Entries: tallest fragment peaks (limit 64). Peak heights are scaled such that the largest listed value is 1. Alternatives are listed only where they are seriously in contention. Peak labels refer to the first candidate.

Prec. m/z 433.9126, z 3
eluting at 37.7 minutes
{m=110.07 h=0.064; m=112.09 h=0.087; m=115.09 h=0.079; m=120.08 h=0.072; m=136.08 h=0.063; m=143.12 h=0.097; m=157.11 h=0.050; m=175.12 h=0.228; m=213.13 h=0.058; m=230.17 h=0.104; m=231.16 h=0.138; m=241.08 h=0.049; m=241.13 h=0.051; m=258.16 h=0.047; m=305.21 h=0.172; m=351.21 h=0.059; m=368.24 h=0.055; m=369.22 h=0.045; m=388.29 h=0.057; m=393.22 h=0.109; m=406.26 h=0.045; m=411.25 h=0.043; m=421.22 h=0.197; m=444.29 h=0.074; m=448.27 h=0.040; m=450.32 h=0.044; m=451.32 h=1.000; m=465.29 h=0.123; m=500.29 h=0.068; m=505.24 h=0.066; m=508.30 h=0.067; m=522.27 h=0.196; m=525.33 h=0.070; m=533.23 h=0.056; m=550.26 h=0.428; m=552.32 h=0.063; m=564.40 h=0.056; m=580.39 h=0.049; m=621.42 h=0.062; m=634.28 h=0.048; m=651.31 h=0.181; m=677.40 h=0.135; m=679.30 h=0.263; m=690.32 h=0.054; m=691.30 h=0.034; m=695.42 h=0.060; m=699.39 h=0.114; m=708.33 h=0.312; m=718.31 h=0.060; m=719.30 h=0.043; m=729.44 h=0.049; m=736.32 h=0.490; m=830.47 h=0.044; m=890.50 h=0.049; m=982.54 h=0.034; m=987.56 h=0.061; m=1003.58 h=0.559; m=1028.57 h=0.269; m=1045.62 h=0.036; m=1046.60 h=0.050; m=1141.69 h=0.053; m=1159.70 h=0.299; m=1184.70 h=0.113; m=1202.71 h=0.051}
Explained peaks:
m/z 451.32: y1+
m/z 736.32: b6+
m/z 550.26: b4+
m/z 708.33: a6+
m/z 679.30: b5+
m/z 421.22: b3+
m/z 522.27: a4+
m/z 651.31: a5+
m/z 305.21: cleaved tag
m/z 393.22: a3+
m/z 112.09: immonium R-NH3
m/z 136.08: immonium Y
m/z 621.42: y3+
m/z 718.31: b6-H2O+
m/z 533.23: b4-NH3+
m/z 564.40: y2+
m/z 241.13: b2-NH3+
m/z 258.16: b2+
m/z 719.30: b6-NH3+
Putative IDs:
  RTYEEGLK[TMTpro]	99%
PTMs: a TMTpro tag on K8
Calculated monoisotopic mass: 1298.7155 Da
Precursor error: +0.4 ppm
Share of listed intensity explained: 49%
Cleavages seen: 6 of 7
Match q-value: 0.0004
Measured neutral mass: 1298.716 Da
Residues whose order the peaks leave open: R1-T2

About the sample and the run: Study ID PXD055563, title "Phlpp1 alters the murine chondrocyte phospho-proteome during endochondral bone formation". The sample derives from Mus musculus. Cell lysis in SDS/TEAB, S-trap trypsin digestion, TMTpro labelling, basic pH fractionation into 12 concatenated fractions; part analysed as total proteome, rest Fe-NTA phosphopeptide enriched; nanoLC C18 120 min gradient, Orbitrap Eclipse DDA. Experimental condition: material: chondrocytes; extract: total protein (unenriched); fraction: 02. Protein cleavage by trypsin.